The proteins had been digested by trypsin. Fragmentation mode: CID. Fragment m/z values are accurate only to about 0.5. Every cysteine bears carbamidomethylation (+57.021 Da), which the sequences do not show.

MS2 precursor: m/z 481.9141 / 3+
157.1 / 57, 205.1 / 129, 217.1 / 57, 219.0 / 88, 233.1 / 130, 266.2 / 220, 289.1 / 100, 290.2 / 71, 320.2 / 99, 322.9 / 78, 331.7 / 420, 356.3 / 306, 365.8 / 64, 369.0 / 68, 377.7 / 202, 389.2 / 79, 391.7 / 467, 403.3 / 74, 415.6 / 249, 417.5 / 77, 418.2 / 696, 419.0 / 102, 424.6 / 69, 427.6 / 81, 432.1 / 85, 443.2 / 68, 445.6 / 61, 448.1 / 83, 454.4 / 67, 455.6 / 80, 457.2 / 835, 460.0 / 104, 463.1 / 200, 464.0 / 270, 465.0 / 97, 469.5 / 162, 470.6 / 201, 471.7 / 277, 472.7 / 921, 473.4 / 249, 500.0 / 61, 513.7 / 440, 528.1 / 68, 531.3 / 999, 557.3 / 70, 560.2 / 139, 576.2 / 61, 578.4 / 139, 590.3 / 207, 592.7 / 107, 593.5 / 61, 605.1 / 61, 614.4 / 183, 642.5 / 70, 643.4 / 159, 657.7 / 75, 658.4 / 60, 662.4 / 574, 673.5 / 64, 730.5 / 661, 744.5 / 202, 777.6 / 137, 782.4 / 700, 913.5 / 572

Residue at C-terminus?
Residue: arginine (R).

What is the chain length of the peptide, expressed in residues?
13 residues.

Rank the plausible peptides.
AGEKVEPAMIENR, probability 99%

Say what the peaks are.
289.1 y2 | 418.2 y3 | 531.3 y4 | 266.2 y4²⁺ | 662.4 y5 | 331.7 y5²⁺ | 658.4 y11²⁺ | 614.4 b6 | 356.3 b7²⁺ | 782.4 b8 | 391.7 b8²⁺ | 913.5 b9 | 457.2 b9²⁺ | 513.7 b10²⁺ | 578.4 b11²⁺ | 157.1 y1-H2O | 419.0 y3 M+1

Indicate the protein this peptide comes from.
Elongation factor P (efp, A6QH73), residues 56 to 68.

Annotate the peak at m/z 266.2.
m/z 266.2: y4²⁺, the last 4 residues (IENR), charge 2+.

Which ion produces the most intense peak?
The peak at m/z 531.3 is y4: the last 4 residues (IENR), charge 1+.

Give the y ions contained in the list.
y2, y3, y4, y5 and y11.